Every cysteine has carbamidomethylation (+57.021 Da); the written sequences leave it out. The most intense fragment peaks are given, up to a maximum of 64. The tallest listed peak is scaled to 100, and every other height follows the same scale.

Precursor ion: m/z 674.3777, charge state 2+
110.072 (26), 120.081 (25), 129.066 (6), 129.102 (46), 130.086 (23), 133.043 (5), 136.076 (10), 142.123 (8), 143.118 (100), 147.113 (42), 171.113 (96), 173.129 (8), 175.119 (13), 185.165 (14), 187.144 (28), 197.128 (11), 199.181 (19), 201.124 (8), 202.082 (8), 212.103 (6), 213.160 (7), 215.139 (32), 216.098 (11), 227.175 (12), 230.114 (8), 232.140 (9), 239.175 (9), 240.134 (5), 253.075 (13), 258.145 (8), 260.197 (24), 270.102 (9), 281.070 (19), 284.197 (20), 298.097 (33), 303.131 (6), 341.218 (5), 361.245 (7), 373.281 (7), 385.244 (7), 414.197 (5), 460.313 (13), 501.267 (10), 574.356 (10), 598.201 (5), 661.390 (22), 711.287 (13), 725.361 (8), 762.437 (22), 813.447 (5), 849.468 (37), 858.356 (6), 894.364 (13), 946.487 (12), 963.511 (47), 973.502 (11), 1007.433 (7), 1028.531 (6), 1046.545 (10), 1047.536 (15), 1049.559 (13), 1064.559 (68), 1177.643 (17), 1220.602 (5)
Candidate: AVITNSTSNSLLK
Match probability: 0.99
Formula: C57H102N16O21
Calculated monoisotopic mass: 1346.7405 Da
Precursor error: +0.2 ppm
Intensity explained: 71%
Fragment assignments: 129.102 -> y1-H2O | 130.086 -> y1-NH3 | 143.118 -> a2 | 147.113 -> y1 | 171.113 -> b2 | 173.129 -> int(SL-CO) | 185.165 -> int(VI-CO) | 187.144 -> int(IT-CO) | 197.128 -> int(IT-H2O) | 199.181 -> int(LL-CO) | 201.124 -> int(SL) | 202.082 -> int(NS) | 213.160 -> int(VI) | 215.139 -> int(IT) | 216.098 -> int(TN) | 227.175 -> int(LL) | 260.197 -> y2 | 284.197 -> b3 | 303.131 -> int(TNS) | 373.281 -> y3 | 385.244 -> b4 | 460.313 -> y4 | 574.356 -> y5 | 661.390 -> y6 | 762.437 -> y7 | 849.468 -> y8 | 946.487 -> y9-NH3 | 963.511 -> y9 | 1046.545 -> y10-H2O | 1047.536 -> y10-NH3 | 1064.559 -> y10 | 1177.643 -> y11

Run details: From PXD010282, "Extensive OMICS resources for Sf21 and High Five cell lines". The study's record names Spodoptera frugiperda and Trichoplusia ni. Sample details: strain: Sf21; material: cells; extract: tryptic peptides, high pH reversed-phase prefractionated; method: MaxQuant Andromeda peak list, HCD FTMS. Proteolysis was carried out with trypsin. Fragments with a clear isotope pattern were recalculated as singly charged ions.